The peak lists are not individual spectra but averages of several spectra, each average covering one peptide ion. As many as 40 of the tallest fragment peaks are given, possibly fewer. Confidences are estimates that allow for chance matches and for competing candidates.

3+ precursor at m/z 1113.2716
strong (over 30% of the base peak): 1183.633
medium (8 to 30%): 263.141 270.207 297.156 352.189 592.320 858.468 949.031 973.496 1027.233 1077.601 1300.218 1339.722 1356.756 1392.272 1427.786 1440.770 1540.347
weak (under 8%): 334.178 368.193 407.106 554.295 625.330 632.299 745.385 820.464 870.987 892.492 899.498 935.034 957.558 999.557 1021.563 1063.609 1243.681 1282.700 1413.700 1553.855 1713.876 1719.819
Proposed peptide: SGLPQAALN(+0.98)YIKRIEELTGVPIDIISTGPDR - favoured, 70% or SGLPQ(+0.98)AALNYIKRIEELTGVPIDIISTGPDR - outside chance, 15%
Protein's organism: Escherichia coli
Identified fragments, taking the likeliest candidate:
632.299 y(6)+
745.385 y(7)+ +I
858.468 y(8)+ +I
973.496 y(9)+ +D
1183.633 y(11)+ +PI
592.320 y(11)++
1282.700 y(12)+ +V
1339.722 y(13)+ +G
1440.770 y(14)+ +T
1553.855 y(15)+ +L
554.295 b(6)+
625.330 b(7)+ +A
297.156 internal-PQA
368.193 internal-PQAA

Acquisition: Source species: Escherichia coli. Fragment ions were generated by HCD.